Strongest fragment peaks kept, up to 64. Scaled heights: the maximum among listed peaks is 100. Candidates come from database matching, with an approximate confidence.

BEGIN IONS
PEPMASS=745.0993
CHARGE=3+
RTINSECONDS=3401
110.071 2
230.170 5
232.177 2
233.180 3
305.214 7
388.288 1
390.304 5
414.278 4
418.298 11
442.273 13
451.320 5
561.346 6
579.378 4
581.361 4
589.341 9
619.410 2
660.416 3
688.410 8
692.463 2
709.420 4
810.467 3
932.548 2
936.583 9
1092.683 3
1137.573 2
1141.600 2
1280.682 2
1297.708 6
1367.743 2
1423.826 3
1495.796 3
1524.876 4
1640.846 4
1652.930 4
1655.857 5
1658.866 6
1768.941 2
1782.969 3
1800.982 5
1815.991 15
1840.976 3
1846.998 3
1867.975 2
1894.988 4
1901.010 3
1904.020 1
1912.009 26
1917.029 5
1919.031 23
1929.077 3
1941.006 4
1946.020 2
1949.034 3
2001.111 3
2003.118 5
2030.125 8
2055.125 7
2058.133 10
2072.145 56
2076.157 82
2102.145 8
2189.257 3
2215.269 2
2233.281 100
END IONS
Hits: {"(tmtpro)-IYQTTTERPFIQK(tmtpro)": "99%"}
Modifications: a TMTpro tag on the N-terminus and a TMTpro tag on K13
Formula: C90[13C]14H167N21[15N]4O28
Share of listed intensity explained: 35%
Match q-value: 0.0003
Protein match: Autophagy protein 5 (Atg5, Q3MQ06)
Residues: 189-201
Protein's organism: Rattus norvegicus
Matched peaks: 305.214 (whole tag) | 390.304 (a1) | 418.298 (b1) | 451.320 (y1) | 579.378 (y2) | 581.361 (b2) | 692.463 (y3) | 709.420 (b3) | 810.467 (b4) | 936.583 (y5) | 1092.683 (y6) | 1141.600 (b7) | 1280.682 (b8-NH3) | 1297.708 (b8) | 1423.826 (y9) | 1524.876 (y10) | 1652.930 (y11) | 1782.969 (b12) | 1815.991 (y12) | 2233.281 (precursor)

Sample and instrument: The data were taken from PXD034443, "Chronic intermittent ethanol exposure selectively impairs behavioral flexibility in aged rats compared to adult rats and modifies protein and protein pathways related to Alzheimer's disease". The sample was prepared from Rattus norvegicus. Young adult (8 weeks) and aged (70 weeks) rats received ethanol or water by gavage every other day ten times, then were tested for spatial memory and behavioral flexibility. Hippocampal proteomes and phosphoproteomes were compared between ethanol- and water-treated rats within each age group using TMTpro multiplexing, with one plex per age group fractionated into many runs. Conditions of this sample: material: hippocampus; time: aged (70 weeks old at start); tmt mix: ethanol gavage and water gavage rats; fraction: 13. The digesting enzyme was trypsin. MS/MS acquired on Q Exactive HF.